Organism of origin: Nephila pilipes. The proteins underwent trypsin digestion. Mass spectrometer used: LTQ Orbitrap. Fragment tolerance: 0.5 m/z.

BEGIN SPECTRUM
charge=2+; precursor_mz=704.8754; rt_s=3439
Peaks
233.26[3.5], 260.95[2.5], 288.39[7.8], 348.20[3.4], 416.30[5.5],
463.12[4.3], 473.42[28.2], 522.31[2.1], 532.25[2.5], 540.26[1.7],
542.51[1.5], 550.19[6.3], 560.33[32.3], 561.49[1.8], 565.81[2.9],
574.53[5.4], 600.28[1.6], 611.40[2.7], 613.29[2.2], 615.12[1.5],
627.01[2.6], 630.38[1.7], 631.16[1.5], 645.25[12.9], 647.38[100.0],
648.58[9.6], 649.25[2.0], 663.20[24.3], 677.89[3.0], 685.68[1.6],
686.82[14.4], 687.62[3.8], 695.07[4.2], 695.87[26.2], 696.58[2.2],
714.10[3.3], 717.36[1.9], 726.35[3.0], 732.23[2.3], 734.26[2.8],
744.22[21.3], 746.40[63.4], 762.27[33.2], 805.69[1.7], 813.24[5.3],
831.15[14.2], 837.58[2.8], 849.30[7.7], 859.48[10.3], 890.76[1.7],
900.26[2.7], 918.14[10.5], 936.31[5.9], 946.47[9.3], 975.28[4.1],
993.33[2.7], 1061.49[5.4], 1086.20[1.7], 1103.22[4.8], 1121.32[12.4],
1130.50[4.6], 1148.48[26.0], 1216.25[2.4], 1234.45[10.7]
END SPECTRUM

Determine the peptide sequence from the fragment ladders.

Neutral mass 1407.736 Da (precursor m/z 704.8754, 2+).

From the C-terminus, the y series, with water plus one proton (19.018) as its origin:
y2 288.39: +269.37 = maybe L/I + R; order not shown
y3 416.30: +127.91 = K/Q
y4 473.42: +57.12 = G
y5 560.33: +86.91 = S
y6 647.38: +87.05 = S
y7 746.40: +99.02 = V
y8 859.48: +113.08 = L/I
y9 946.47: +86.99 = S
y10 1061.49: +115.02 = D
y11 1148.48: +86.99 = S
Final y -> MH+: 260.26 = maybe E + M, or F + L/I, or L/I + M(+15.99), or P + Y; order not shown

With a proton (1.007) as the starting point, the b ladder from the N-terminus reads:
b2 260.95: +259.94 = maybe E + M, or F + L/I, or L/I + M(+15.99), or P + Y; order not shown
b3 348.20: +87.25 = S
b4 463.12: +114.92 = D
b5 550.19: +87.07 = S
b6 663.20: +113.01 = L/I
b7 762.27: +99.07 = V
b8 849.30: +87.03 = S
b9 936.31: +87.01 = S
b10 993.33: +57.02 = G
b11 1121.32: +127.99 = K/Q
b12 1234.45: +113.13 = L/I
Interval from the last b ion to the full peptide (MH+ less H2O): 156.28 = R

Reading, N- to C-terminus: [gap 259.94]SDSLVSSG(K/Q)LR (unresolved stretches are given as masses). Any L could be I.

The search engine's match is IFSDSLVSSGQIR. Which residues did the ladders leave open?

259.94 Da is IF, whose residues add up to 260.152.
Total: 1407.736 Da calculated, 1407.736 Da from the precursor.

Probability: 99%
Peak labels: 288.39 = y2, 416.30 = y3, 473.42 = y4, 560.33 = y5, 647.38 = y6, 746.40 = y7, 859.48 = y8, 946.47 = y9, 1061.49 = y10, 1148.48 = y11, 260.95 = b2, 348.20 = b3, 463.12 = b4, 550.19 = b5, 663.20 = b6, 762.27 = b7, 849.30 = b8, 936.31 = b9, 993.33 = b10, 1121.32 = b11, 1234.45 = b12, 1130.50 = y11-H2O, 532.25 = b5-H2O, 645.25 = b6-H2O, 744.22 = b7-H2O, 975.28 = b10-H2O, 233.26 = a2, 734.26 = a7, 695.87 = prec-H2O(2+), 561.49 = y5 iso1